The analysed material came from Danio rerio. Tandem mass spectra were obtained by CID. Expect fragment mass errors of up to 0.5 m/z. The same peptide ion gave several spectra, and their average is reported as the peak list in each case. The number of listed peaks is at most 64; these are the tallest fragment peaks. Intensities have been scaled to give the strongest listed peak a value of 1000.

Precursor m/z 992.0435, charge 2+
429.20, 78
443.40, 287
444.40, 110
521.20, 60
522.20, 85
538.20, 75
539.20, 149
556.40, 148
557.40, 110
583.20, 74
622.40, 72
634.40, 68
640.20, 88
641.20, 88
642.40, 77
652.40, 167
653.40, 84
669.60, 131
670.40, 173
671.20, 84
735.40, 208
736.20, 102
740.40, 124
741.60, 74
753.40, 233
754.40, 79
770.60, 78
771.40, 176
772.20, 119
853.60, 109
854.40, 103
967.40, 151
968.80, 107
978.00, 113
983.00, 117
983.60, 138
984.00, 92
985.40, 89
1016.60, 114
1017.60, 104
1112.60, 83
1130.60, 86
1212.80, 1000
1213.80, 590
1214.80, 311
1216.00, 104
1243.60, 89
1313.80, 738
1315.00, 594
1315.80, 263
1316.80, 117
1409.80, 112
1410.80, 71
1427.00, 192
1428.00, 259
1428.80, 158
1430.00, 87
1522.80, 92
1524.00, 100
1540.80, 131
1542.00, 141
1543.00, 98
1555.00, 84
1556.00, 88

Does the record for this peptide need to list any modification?
No.

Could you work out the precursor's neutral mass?
The expression (m/z − 1.00728) × 2 evaluates to 1982.072 Da.

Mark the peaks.
429.20 = b4, 443.40 = y5, 444.40 = y5 isotope, 538.20 = y6-H2O, 539.20 = b6-H2O, 556.40 = y6, 652.40 = b7-H2O or y7-NH3, 669.60 = y7, 670.40 = b7, 740.40 = y8, 741.60 = y8 isotope, 753.40 = b8-H2O, 754.40 = b8-H2O isotope, 771.40 = b8, 853.60 = y9, 967.40 = b10, 983.00 = precursor-H2O++, 1016.60 = y10, 1112.60 = b11-H2O, 1130.60 = b11, 1212.80 = y12, 1213.80 = y12 isotope, 1243.60 = b12, 1313.80 = y13, 1315.00 = y13 isotope, 1409.80 = b14-H2O, 1410.80 = b14-H2O isotope, 1427.00 = y14, 1428.00 = b14, 1428.80 = b14 isotope, 1522.80 = b15-H2O, 1524.00 = b15-H2O isotope, 1540.80 = b15, 1542.00 = b15 isotope, 1555.00 = y16, 1556.00 = y16 isotope

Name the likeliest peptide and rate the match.
SPDEGAITPVYLALLPAGAK - high